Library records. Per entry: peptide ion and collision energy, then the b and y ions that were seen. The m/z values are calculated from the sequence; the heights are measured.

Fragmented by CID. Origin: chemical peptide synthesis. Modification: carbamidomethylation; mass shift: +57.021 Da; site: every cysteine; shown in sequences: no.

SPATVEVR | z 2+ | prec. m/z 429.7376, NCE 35
[
{175.119, 6} = y1
{185.092, 37} = b2
{251.653, 6} = y4^2+
{256.129, 34} = b3
{274.187, 48} = y2
{302.177, 1} = y5^2+
{337.695, 14} = y6^2+
{357.177, 32} = b4
{386.222, 84} = y7^2+
{403.230, 52} = y3
{456.245, 10} = b5
{502.298, 83} = y4
{585.288, 22} = b6
{603.346, 90} = y5
{674.383, 100} = y6
{684.356, 5} = b7
{771.436, 1} = y7
]

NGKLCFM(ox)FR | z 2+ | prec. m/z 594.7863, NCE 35
[
{172.072, 1} = b2
{175.119, 1} = y1
{207.129, 1} = b4^2+
{287.144, 1} = b5^2+
{300.167, 2} = b3
{322.187, 2} = y2
{413.251, 7} = b4
{434.196, 1} = b7^2+
{445.207, 10} = y6^2+
{469.223, 2} = y3
{509.254, 100} = y7^2+
{537.765, 5} = y8^2+
{573.281, 6} = b5
{616.291, 5} = y4
{720.350, 1} = b6
{776.322, 18} = y5
{867.385, 1} = b7
{889.406, 21} = y6
{1014.454, 1} = b8
{1017.501, 1} = y7
{1074.522, 1} = y8
]

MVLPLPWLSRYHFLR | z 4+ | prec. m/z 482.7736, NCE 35
[
{144.605, 1} = y2^2+
{175.119, 1} = y1
{191.448, 1} = y4^3+
{218.139, 1} = y3^2+
{231.116, 27} = b2
{286.669, 1} = y4^2+
{288.203, 1} = y2
{326.847, 1} = y7^3+
{344.200, 11} = b3
{368.200, 1} = y5^2+
{426.568, 1} = y9^3+
{435.271, 2} = y3
{441.253, 4} = b4
{446.251, 1} = y6^2+
{458.919, 37} = y10^3+
{489.767, 6} = y7^2+
{496.614, 3} = y11^3+
{498.608, 1} = b12^3+
{528.965, 100} = y12^3+
{546.309, 13} = y8^2+
{547.630, 3} = b13^3+
{554.337, 5} = b5
{572.330, 1} = y4
{585.325, 1} = b14^3+
{597.347, 1} = b10^2+
{639.349, 10} = y9^2+
{651.390, 2} = b6
{687.875, 45} = y10^2+
{735.394, 1} = y5
{744.417, 4} = y11^2+
{747.408, 1} = b12^2+
{792.944, 23} = y12^2+
{837.469, 1} = b7
{849.486, 1} = y13^2+
]

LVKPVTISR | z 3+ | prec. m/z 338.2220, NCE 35
[
{131.579, 1} = y2^2+
{171.131, 1} = b3^2+
{175.119, 2} = y1
{188.121, 10} = y3^2+
{213.160, 23} = b2
{238.645, 15} = y4^2+
{262.151, 42} = y2
{269.192, 8} = b5^2+
{288.179, 1} = y5^2+
{319.715, 33} = b6^2+
{341.255, 1} = b3
{375.235, 47} = y3
{376.257, 12} = b7^2+
{400.753, 100} = y7^2+
{419.773, 1} = b8^2+
{438.307, 1} = b4
{450.287, 33} = y8^2+
{476.283, 19} = y4
{537.376, 9} = b5
{575.351, 1} = y5
{638.424, 11} = b6
{672.404, 7} = y6
]

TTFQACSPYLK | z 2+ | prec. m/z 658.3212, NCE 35
[
{203.103, 3} = b2
{260.197, 2} = y2
{304.176, 1} = y5^2+
{350.171, 2} = b3
{384.191, 1} = y6^2+
{423.260, 1} = y3
{478.230, 9} = b4
{483.739, 4} = y8^2+
{520.313, 24} = y4
{549.267, 16} = b5
{557.273, 100} = y9^2+
{607.345, 30} = y5
{709.297, 7} = b6
{767.376, 49} = y6
{796.329, 7} = b7
{838.413, 61} = y7
{893.382, 1} = b8
{966.471, 29} = y8
{1056.446, 3} = b9
{1113.540, 23} = y9
{1169.530, 21} = b10
{1214.587, 1} = y10
]

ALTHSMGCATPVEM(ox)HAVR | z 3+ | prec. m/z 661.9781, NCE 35
[
{185.128, 1} = b2
{212.121, 1} = b4^2+
{274.187, 5} = y2
{286.176, 3} = b3
{315.163, 6} = y5^2+
{345.224, 6} = y3
{423.235, 11} = b4
{429.219, 4} = y7^2+
{465.202, 8} = b9^2+
{477.745, 92} = y8^2+
{482.283, 8} = y4
{510.267, 8} = b5
{515.726, 23} = b10^2+
{528.269, 16} = y9^2+
{563.787, 8} = y10^2+
{564.252, 5} = b11^2+
{613.786, 13} = b12^2+
{629.319, 16} = y5
{641.308, 30} = b6
{672.313, 5} = y12^2+
{678.308, 1} = b13^2+
{698.329, 4} = b7
{737.834, 8} = y13^2+
{758.361, 25} = y6
{781.350, 35} = y14^2+
{820.355, 3} = b15^2+
{849.879, 10} = y15^2+
{855.873, 15} = b16^2+
{857.430, 14} = y7
{858.360, 14} = b8
{900.403, 10} = y16^2+
{905.408, 16} = b17^2+
{929.397, 19} = b9
{954.483, 100} = y8
{1030.444, 32} = b10
{1055.530, 4} = y9
{1126.567, 3} = y10
{1127.497, 4} = b11
{1226.566, 2} = b12
{1355.608, 2} = b13
{1474.660, 1} = y13
{1502.644, 1} = b14
]

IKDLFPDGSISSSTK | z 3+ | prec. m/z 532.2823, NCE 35
[
{168.100, 1} = y3^2+
{211.616, 1} = y4^2+
{242.186, 4} = b2
{248.160, 1} = y2
{255.132, 1} = y5^2+
{309.186, 3} = b5^2+
{311.674, 9} = y6^2+
{335.193, 3} = y3
{355.190, 2} = y7^2+
{357.213, 7} = b3
{357.713, 7} = b6^2+
{383.701, 4} = y8^2+
{415.226, 14} = b7^2+
{422.225, 17} = y4
{441.214, 1} = y9^2+
{443.737, 4} = b8^2+
{470.297, 18} = b4
{487.253, 10} = b9^2+
{489.741, 100} = y10^2+
{509.257, 93} = y5
{543.795, 8} = b10^2+
{563.275, 38} = y11^2+
{587.311, 7} = b11^2+
{617.366, 81} = b5
{622.341, 32} = y6
{630.827, 1} = b12^2+
{674.343, 1} = b13^2+
{677.330, 5} = y13^2+
{709.373, 7} = y7
{714.419, 1} = b6
{724.867, 1} = b14^2+
{741.378, 13} = y14^2+
{766.394, 11} = y8
{829.445, 6} = b7
{881.421, 7} = y9
{886.467, 4} = b8
{973.499, 9} = b9
{978.474, 6} = y10
{1086.583, 1} = b10
{1125.542, 1} = y11
]